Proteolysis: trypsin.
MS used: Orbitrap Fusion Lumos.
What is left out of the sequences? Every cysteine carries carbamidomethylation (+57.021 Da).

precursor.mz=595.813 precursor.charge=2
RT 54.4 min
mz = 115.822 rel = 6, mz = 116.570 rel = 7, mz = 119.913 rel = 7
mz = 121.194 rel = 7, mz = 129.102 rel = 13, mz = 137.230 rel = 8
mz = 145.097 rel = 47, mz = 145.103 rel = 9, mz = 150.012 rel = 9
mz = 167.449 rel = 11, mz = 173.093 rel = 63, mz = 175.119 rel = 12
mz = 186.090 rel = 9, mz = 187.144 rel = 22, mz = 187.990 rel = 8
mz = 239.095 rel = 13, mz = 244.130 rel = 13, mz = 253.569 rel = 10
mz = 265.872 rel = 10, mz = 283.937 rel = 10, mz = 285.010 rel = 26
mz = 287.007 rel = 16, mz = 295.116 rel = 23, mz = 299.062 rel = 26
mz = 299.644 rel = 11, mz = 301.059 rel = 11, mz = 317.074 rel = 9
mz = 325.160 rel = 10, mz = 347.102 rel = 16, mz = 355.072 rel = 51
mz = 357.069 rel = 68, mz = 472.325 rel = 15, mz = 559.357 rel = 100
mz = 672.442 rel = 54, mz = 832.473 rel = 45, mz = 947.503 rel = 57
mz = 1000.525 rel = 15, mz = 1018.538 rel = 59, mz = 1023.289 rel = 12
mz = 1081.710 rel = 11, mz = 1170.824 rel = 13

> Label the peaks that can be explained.
175.119 → y1
472.325 → y4
559.357 → y5
672.442 → y6
832.473 → y7
947.503 → y8
1018.538 → y9
173.093 → b2
244.130 → b3
1000.525 → y9-H2O
145.097 → a2
347.102 → int(ADC)

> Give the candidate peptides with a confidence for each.
1. TAADCISLAIR (0.99)

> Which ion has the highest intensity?
m/z: 559.357 | Ion: y5 | Description: the last 5 residues (SLAIR), charge 1+

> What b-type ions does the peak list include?
b2 and b3.

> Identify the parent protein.
glutamate synthase (NADH) (PBANKA_1009500, A0A509AMP0), residues 2624 to 2634.